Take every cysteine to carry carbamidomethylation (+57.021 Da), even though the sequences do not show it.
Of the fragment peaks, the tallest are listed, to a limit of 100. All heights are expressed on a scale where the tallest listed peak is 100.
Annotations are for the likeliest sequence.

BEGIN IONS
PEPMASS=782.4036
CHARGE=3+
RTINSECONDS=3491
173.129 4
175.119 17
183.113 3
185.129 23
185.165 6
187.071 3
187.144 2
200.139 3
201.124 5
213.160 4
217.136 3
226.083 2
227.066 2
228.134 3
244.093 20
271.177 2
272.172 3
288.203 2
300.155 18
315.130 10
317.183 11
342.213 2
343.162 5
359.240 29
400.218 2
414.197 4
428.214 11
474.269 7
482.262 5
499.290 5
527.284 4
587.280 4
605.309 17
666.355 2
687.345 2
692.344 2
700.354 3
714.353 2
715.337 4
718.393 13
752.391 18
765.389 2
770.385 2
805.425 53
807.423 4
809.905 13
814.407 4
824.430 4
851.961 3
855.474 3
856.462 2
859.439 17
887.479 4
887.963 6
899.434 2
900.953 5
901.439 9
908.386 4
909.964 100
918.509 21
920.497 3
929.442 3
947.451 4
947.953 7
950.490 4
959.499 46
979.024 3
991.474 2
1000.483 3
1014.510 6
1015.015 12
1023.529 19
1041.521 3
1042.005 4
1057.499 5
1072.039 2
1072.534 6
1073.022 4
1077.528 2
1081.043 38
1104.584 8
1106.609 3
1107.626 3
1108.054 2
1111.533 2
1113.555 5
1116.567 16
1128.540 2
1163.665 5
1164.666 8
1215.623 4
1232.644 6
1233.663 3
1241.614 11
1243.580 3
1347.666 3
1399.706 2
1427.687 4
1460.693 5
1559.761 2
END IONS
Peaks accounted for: 909.964 -> y15²⁺, 805.425 -> y7, 959.499 -> y16²⁺, 1081.043 -> y18²⁺, 359.240 -> y3, 185.129 -> b2, 918.509 -> y8, 244.093 -> int. DQ, 1023.529 -> y17²⁺, 752.391 -> y12²⁺, 300.155 -> b3, 859.439 -> y14²⁺, 605.309 -> y5, 175.119 -> y1, 1116.567 -> y19²⁺, 809.905 -> y13²⁺, 718.393 -> y6, 1015.015 -> y17-NH3²⁺, 428.214 -> b4, 1241.614 -> b11, 315.130 -> int. ADQ, 1104.584 -> y9, 474.269 -> y4, 1072.534 -> y18-NH3²⁺, 1232.644 -> y10, 900.953 -> y15-H2O²⁺, 1113.555 -> b10, 343.162 -> int. DQV, 201.124 -> int. VT, 499.290 -> a5, 173.129 -> int. VT-CO, 814.407 -> b14²⁺, 527.284 -> b5, 414.197 -> int. ADQV, 950.490 -> y16-H2O²⁺, 1215.623 -> y10-NH3, 1427.687 -> b12, 187.071 -> int. AD, 200.139 -> int. QV-CO, 1347.666 -> y11, 183.113 -> int. VT-H2O, 228.134 -> int. QV, 714.353 -> b12²⁺, 1399.706 -> a12, 1108.054 -> y19-NH3²⁺, 400.218 -> a4, 342.213 -> y3-NH3, 1072.039 -> y18-H2O²⁺, 271.177 -> y2-NH3, 1077.528 -> b19-NH3²⁺, 288.203 -> y2
Proposed sequence: LADQVTVDRDQWLSLMDALR
Est. probability: 0.99
PTMs: none | Theoretical neutral mass: 2344.1845 Da | Error: +1.9 ppm | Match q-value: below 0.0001 | From protein: NERD domain-containing protein (FRAAL6637, Q0RBC6) | Location: 265-284

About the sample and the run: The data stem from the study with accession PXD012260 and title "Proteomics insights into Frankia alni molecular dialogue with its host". The sample was prepared from Frankia alni ACN14a. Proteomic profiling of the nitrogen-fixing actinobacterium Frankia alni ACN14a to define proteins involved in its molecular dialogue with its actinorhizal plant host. Sample conditions: strain: ACN14a. For digestion, trypsin was used. Instrument | Q Exactive.